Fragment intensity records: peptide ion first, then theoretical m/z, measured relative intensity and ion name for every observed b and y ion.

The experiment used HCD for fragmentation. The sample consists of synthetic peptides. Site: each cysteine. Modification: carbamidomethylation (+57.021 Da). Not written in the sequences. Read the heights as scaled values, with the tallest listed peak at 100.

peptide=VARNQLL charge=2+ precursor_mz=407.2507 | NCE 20
132.102	54	y1+
171.113	9	b2+
245.186	34	y2+
285.161	34	b5++
327.214	7	b3+
341.703	66	b6++
357.716	1	y6++
373.245	1	y3+
441.257	8	b4+
487.287	1	y4+
569.315	99	b5+
643.389	12	y5+
682.399	100	b6+
714.426	21	y6+

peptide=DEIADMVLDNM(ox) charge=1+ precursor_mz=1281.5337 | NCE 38
166.053	21	y1+
245.077	100	b2+
280.096	14	y2+
358.161	51	b3+
395.123	6	y3+
429.198	17	b4+
508.207	5	y4+
544.225	23	b5+
675.265	6	b6+

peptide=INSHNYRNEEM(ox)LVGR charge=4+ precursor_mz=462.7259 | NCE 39
175.119	55	y1+
228.134	12	b2+
232.140	89	y2+
296.168	3	y5++
315.166	3	b3+
331.209	100	y3+
365.169	3	b6++
444.293	63	y4+
511.912	7	y12+++
540.923	3	y13+++
564.763	18	b9++
591.328	4	y5+
629.284	30	b10++
641.814	8	y10++
698.836	12	y11++
702.802	5	b11++
1257.561	3	b10+

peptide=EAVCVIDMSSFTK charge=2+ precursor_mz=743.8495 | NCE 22
147.113	9	y1+
201.087	24	b2+
248.160	9	y2+
300.155	20	b3+
395.229	2	y3+
460.186	18	b4+
482.261	12	y4+
559.254	19	b5+
569.293	14	y5+
594.275	40	y10++
643.810	45	y11++
672.339	9	b6+
700.333	15	y6+
815.360	64	y7+
918.406	3	b8+
928.444	100	y8+
1027.513	39	y9+
1187.543	50	y10+
1286.612	8	y11+

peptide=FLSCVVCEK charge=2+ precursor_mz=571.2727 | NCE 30
147.113	4	y1+
261.160	21	b2+
276.155	3	y2+
348.192	3	b3+
397.680	3	y6++
436.186	23	y3+
441.196	2	y7++
497.738	1	y8++
535.254	22	y4+
634.323	18	y5+
794.354	16	y6+
881.386	100	y7+
994.470	11	y8+

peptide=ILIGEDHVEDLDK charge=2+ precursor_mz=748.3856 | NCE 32
147.113	23	y1+
227.175	96	b2+
262.140	24	y2+
340.259	3	b3+
375.224	20	y3+
397.281	2	b4+
428.214	4	y7++
485.727	6	y8++
490.251	12	y4+
550.249	4	y9++
578.759	43	y10++
619.293	20	y5+
635.302	100	y11++
641.350	2	b6+
691.844	33	y12++
718.362	17	y6+
778.409	12	b7+
855.421	27	y7+
970.448	18	y8+
1006.520	5	b9+
1099.490	10	y9+
1121.547	13	b10+
1156.512	78	y10+
1234.631	5	b11+
1269.596	58	y11+
1349.658	6	b12+
1382.680	5	y12+

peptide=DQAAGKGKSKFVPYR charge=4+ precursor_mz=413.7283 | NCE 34
175.119	15	y1+
218.121	24	y3++
244.093	18	b2+
267.655	2	y4++
315.130	3	b3+
338.182	11	y2+
341.190	1	y5++
361.210	1	y9+++
386.167	1	b4+
403.908	1	y10+++
405.237	2	y6++
422.915	7	y11+++
435.235	100	y3+
446.594	16	y12+++
448.753	1	y7++
470.273	19	y13+++
486.267	1	b10++
534.303	13	y4+
541.311	8	y9++
559.801	1	b11++
605.359	2	y10++
609.336	1	b12++
633.870	11	y11++
669.388	4	y12++
681.372	11	y5+
809.467	1	y6+
896.499	2	y7+
1024.594	1	y8+
1081.615	1	y9+

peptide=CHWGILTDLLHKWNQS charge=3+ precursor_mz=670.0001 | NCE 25
234.108	8	y2+
298.097	96	b2+
400.196	18	y6++
434.710	5	b7++
456.738	9	y7++
484.176	33	b3+
492.224	25	b8++
513.280	18	y8++
541.198	6	b4+
548.766	16	b9++
654.282	20	b5+
662.326	29	y5+
673.837	17	b11++
762.912	60	y13++
767.366	10	b6+
799.385	60	y6+
830.924	7	b13++
855.952	100	y14++
887.946	18	b14++
912.469	8	y7+
983.440	22	b8+
1096.524	30	b9+
1209.609	19	b10+

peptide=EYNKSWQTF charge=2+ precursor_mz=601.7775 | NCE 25
166.086	60	y1+
267.134	100	y2+
293.113	8	b2+
395.193	8	y3+
404.685	2	b6++
407.156	3	b3+
468.714	5	b7++
519.238	9	b8++
535.251	4	b4+
537.256	2	y8++
581.272	4	y4+
622.283	5	b5+
668.304	1	y5+
796.399	10	y6+
808.362	11	b6+
910.442	35	y7+
936.421	31	b7+
1037.469	10	b8+
1073.505	3	y8+

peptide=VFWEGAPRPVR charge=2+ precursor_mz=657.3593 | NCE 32
175.119	88	y1+
247.144	32	b2+
312.701	11	y5++
348.219	5	y6++
371.240	35	y3+
376.730	100	y7++
433.223	13	b3+
441.251	9	y8++
472.243	5	b8++
534.291	80	y9++
562.266	6	b4+
570.303	7	b10++
607.825	67	y10++
624.394	20	y5+
690.325	5	b6+
695.431	3	y6+
752.453	24	y7+
881.495	16	y8+
943.478	16	b8+
1067.574	21	y9+
1139.600	28	b10+
1214.643	3	y10+

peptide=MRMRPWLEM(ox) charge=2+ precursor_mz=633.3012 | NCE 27
166.053	100	y1+
288.149	9	b2+
295.096	10	y2+
408.180	8	y3+
486.257	9	b7++
550.778	96	b8++
575.290	18	b4+
691.312	25	y5+
978.454	20	y7+

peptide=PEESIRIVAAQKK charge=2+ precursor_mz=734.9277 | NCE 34
147.113	35	y1+
227.103	28	b2+
275.208	55	y2+
356.145	13	b3+
356.685	3	b6++
403.266	8	y3+
413.227	6	b7++
443.177	6	b4+
462.761	10	b8++
474.303	13	y4+
498.280	20	b9++
533.798	13	b10++
545.341	14	y5+
557.359	10	y10++
597.828	10	b11++
621.880	26	y11++
644.409	3	y6+
661.875	17	b12++
686.401	7	y12++
712.362	13	b6+
757.493	3	y7+
825.446	8	b7+
913.594	6	y8+
924.515	31	b8+
995.552	36	b9+
1026.678	3	y9+
1066.589	69	b10+
1113.710	6	y10+
1194.648	100	b11+
1242.753	10	y11+
1322.743	25	b12+
1371.795	7	y12+